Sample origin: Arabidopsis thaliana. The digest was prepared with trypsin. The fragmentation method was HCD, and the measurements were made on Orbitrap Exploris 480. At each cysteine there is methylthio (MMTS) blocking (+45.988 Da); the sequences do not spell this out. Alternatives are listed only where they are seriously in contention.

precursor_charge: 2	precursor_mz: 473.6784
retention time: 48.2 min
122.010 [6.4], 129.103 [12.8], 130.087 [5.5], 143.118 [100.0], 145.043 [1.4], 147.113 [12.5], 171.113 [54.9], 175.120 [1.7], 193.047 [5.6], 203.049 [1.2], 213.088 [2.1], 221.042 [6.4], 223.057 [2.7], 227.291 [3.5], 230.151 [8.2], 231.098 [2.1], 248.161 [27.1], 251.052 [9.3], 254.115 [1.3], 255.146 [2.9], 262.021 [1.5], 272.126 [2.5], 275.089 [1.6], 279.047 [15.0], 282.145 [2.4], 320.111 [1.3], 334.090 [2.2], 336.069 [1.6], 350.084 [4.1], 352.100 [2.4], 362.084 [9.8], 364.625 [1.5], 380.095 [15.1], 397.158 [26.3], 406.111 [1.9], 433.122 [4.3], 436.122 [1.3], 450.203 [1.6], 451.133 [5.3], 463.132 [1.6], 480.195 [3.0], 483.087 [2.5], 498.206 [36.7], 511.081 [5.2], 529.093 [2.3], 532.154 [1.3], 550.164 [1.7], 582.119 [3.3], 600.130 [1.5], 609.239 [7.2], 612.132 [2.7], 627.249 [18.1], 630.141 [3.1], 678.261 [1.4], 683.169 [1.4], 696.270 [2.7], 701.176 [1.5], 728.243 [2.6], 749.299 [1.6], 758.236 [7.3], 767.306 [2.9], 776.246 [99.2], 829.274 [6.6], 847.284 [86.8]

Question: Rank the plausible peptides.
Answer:
- VACETCTK - high, 99%

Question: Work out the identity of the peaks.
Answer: y(1)-H2O 129.103 | y(1)-NH3 130.087 | a(2) 143.118 | y(1) 147.113 | b(2) 171.113 | int AC-CO 193.047 | int ET-H2O 213.088 | int AC 221.042 | int TC-CO 223.057 | y(2)-H2O 230.151 | int ET 231.098 | y(2) 248.161 | int TC 251.052 | int CE 279.047 | b(3) 320.111 | int TCT-H2O 334.090 | int ACE 350.084 | int TCT 352.100 | int CET-H2O 362.084 | int CET 380.095 | y(3) 397.158 | int ACET 451.133 | y(4)-H2O 480.195 | y(4) 498.206 | int CETC 529.093 | y(5)-H2O 609.239 | y(5) 627.249 | y(6)-H2O 758.236 | y(6) 776.246 | y(7)-H2O 829.274 | y(7) 847.284